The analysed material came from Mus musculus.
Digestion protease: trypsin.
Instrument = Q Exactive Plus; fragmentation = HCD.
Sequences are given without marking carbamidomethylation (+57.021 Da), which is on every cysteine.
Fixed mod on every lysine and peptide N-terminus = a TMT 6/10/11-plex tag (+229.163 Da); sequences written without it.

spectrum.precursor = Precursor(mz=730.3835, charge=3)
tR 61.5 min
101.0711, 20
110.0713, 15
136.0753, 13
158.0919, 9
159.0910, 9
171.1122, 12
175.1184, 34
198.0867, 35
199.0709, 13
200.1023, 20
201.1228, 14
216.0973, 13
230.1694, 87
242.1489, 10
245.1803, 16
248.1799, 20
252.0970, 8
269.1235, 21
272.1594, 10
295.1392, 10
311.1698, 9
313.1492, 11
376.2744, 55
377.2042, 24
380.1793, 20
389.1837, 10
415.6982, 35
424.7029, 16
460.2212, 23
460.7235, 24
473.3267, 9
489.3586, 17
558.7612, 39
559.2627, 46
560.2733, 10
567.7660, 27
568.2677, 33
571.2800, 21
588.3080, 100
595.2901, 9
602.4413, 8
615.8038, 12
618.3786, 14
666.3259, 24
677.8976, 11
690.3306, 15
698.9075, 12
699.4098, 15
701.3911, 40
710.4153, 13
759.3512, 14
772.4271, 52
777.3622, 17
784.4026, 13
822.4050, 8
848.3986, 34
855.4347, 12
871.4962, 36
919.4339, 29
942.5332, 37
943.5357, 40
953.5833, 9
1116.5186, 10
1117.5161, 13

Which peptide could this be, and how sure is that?
M[Oxidation]PSESAAQSLAVALPSQTR (firm, 99%)

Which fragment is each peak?
588.3080: y5, 230.1694: whole tag, 772.4271: y7, 701.3911: y6, 943.5357: y9 13C, 942.5332: y9, 871.4962: y8, 848.3986: b6, 175.1184: y1, 919.4339: b7, 377.2042: b1, 571.2800: y5-NH3, 101.0711: immonium Q, 777.3622: b5, 690.3306: b4, 759.3512: b5-H2O, 784.4026: b6-CH4SO, 1117.5161: b9-H2O 13C, 855.4347: b7-CH4SO, 313.1492: internal-PSQ, 272.1594: internal-SLA, 242.1489: internal-AVA, 1116.5186: b9-H2O, 295.1392: internal-PSQ-H2O, 158.0919: y1-NH3

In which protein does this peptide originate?
Pleiotropic regulator 1 (Plrg1, Q922V4), residues 117 to 135.

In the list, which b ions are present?
b1, b4, b5, b6 and b7.

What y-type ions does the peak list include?
y1, y5, y6, y7, y8 and y9.

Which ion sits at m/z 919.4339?
mz=919.4339; ion=b7; description=the first 7 residues (MPSESAA), charge 1+